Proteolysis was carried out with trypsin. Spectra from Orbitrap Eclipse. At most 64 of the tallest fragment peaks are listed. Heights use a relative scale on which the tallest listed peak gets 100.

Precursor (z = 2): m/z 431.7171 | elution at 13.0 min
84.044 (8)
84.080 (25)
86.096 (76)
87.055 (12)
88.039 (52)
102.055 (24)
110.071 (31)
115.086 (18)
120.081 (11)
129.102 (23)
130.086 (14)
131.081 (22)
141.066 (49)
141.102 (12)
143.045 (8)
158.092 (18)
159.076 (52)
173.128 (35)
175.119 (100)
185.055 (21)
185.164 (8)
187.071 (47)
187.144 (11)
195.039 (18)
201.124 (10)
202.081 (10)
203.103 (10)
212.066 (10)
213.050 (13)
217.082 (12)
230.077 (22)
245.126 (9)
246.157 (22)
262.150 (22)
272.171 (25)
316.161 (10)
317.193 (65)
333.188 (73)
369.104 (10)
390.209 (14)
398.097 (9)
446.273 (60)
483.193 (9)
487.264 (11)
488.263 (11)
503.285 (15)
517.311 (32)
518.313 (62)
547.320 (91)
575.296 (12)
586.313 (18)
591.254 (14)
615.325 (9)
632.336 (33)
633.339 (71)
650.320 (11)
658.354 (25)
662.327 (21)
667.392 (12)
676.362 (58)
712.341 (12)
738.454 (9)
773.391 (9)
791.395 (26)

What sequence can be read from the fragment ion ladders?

Precursor m/z = 431.7171, charge = 2+, neutral mass = 861.420 Da.

Stepping through the y ions from the C-terminus, beginning from water plus a proton (19.018):
y1 175.119: +156.101 = R
y2 262.150: +87.031 = S
y3 333.188: +71.038 = A
y4 446.273: +113.085 = L/I
y5 547.320: +101.047 = T
y6 676.362: +129.042 = E
y7 791.395: +115.033 = D
Between the last y ion and the whole peptide (MH+): 71.03 = A

matched_peptide = ADETLASR; calculated_mass = 861.419 Da. Caveat: nothing in these steps tells L from I.

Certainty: high
Peak labels: Imm-E-H2O = 84.044, Imm-L/I = 86.096, Imm-D = 88.039, Imm-E = 102.055, y1-NH3 = 158.092, a2 = 159.076, y1 = 175.119, b2 = 187.071, y2-NH3 = 245.126, y2 = 262.150, y3-NH3 = 316.161, y3 = 333.188, y4 = 446.273, y5 = 547.320, y6-H2O = 658.354, y6 = 676.362, y7 = 791.395